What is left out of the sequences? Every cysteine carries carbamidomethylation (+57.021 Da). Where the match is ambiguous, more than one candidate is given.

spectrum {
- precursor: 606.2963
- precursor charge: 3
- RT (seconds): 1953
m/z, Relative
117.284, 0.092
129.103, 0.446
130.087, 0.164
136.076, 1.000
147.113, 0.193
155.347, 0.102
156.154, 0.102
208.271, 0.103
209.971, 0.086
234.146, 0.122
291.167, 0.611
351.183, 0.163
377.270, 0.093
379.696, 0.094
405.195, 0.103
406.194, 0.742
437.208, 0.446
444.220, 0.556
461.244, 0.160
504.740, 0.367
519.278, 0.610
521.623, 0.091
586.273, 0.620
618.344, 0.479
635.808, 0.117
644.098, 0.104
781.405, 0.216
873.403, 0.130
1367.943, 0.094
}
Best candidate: TRADKEGDYYVLN(+0.98)GSK 0.99
Modified residues: deamidation on N13 | Calculated mass: 1815.8639 Da | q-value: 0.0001 | Taxon: Homo sapiens | Precursor neutral mass: 1815.867 Da | Order taken from the database: T1-D4, K5-E6
Labelled peaks: 129.103 [y1-H2O], 130.087 [y1-NH3], 136.076 [imm Y], 147.113 [y1], 234.146 [y2], 291.167 [y3], 351.183 [b6 2+], 379.696 [b7 2+], 406.194 [y4], 437.208 [b8 2+], 444.220 [b4], 519.278 [y5], 618.344 [y6], 781.405 [y7], 873.403 [b8]

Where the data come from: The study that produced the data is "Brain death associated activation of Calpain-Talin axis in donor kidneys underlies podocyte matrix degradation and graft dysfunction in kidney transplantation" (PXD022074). Source species: Homo sapiens. Conditions of this sample: run type: fraction series; material: kidney cortex biopsy, pooled; fraction: gel slice 15. Protease for the digest: trypsin. Acquired on Q Exactive HF.